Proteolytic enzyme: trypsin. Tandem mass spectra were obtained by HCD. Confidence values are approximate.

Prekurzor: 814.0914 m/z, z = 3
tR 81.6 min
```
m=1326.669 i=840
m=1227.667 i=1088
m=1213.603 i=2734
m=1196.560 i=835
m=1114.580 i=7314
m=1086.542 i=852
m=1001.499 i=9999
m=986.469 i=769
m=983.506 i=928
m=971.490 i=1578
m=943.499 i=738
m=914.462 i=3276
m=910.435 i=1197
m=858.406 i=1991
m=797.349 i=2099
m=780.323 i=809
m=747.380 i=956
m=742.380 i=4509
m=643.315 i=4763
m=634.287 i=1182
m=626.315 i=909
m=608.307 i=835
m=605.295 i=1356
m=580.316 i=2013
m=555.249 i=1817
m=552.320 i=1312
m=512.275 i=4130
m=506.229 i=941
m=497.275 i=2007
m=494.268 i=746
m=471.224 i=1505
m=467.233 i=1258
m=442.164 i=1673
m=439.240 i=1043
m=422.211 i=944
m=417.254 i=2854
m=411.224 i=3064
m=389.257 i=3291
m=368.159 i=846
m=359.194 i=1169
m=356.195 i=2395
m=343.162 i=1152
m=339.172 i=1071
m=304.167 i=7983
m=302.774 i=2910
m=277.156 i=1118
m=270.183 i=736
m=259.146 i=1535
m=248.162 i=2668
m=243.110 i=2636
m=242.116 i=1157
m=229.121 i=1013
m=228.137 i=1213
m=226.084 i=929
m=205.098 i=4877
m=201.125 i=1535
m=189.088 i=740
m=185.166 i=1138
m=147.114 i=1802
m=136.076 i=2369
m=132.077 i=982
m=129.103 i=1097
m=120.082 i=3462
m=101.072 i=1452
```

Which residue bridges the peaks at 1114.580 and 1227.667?
The peaks are 113.087 apart, matching leucine or isoleucine (L/I) with residue mass 113.084.

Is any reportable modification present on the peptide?
No, none to report.

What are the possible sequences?
FGVIYYDINQIISTAVMTYTK [near certain, 99%]

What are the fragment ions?
101.07 -> Imm-Q, 120.08 -> Imm-F, 129.10 -> y1-H2O, 136.08 -> Imm-Y, 147.11 -> y1, 189.09 -> internal ST, 201.13 -> internal IS, 205.10 -> b2, 228.14 -> internal IN, 229.12 -> internal DI, 243.11 -> internal NQ, 248.16 -> y2, 270.18 -> internal GVI, 277.16 -> internal IY, 304.17 -> b3, 343.16 -> internal DIN, 356.20 -> internal INQ, 359.19 -> internal STAV, 389.26 -> a4, 411.22 -> y3, 417.25 -> b4, 442.16 -> internal YYD, 471.22 -> internal DINQ, 494.27 -> y4-H2O, 506.23 -> internal YDIN, 512.28 -> y4, 552.32 -> a5, 555.25 -> internal IYYD, 580.32 -> b5, 643.32 -> y5, 742.38 -> y6, 858.41 -> b7, 914.46 -> y8, 943.50 -> a8, 971.49 -> b8, 1001.50 -> y9, 1114.58 -> y10, 1196.56 -> b10-NH3, 1213.60 -> b10, 1227.67 -> y11, 1326.67 -> b11

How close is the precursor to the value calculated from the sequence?
With a calculated m/z of 814.0871, the error comes to +5.2 ppm.